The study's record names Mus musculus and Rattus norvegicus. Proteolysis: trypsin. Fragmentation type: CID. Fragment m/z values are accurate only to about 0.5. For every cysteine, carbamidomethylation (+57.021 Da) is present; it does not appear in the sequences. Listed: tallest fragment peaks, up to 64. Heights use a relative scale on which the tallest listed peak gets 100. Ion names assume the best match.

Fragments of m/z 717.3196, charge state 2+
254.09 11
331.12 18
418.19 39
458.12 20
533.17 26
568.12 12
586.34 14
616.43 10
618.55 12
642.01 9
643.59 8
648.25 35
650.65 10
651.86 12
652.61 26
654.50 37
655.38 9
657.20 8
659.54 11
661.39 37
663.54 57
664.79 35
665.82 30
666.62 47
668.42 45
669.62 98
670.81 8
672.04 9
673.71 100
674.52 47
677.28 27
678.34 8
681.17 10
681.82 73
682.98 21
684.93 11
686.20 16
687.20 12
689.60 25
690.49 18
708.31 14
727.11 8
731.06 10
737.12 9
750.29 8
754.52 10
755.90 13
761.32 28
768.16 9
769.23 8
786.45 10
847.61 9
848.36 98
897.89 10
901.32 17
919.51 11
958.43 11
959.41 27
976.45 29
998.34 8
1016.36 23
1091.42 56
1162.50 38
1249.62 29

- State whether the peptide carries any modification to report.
  No reportable modification.

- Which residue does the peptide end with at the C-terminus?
  Lysine, K.

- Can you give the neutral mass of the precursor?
  Computed: 1432.625 Da. Method: (m/z − 1.00728) × 2.

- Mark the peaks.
  331.12 is y3, 418.19 is y4, 533.17 is y5, 648.25 is y6, 761.32 is y7, 848.36 is y8, 976.45 is y9, 1091.42 is y10, 1162.50 is y11, 1249.62 is y12, 673.71 is y13^2, 458.12 is b5, 586.34 is b6, 786.45 is b8, 901.32 is b9, 1016.36 is b10, 958.43 is y9-18, 959.41 is y9-17, 254.09 is b3-18, 568.12 is b6-18, 998.34 is b10-18, 708.31 is precursor-18^2

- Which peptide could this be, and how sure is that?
  SPSADQSLDDSPSK [0.99]

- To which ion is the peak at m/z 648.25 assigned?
  The identity of the m/z 648.25 peak is y6: the last 6 residues (DDSPSK), charge 1+.

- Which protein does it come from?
  Potassium voltage-gated channel subfamily KQT member 2 (Kcnq2, Q9Z351, Mus musculus), residues 438 to 451 (other genes whose proteins hold it: 2).

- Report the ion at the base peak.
  mz=673.71; ion=y13^2; description=the last 13 residues (PSADQSLDDSPSK), charge 2+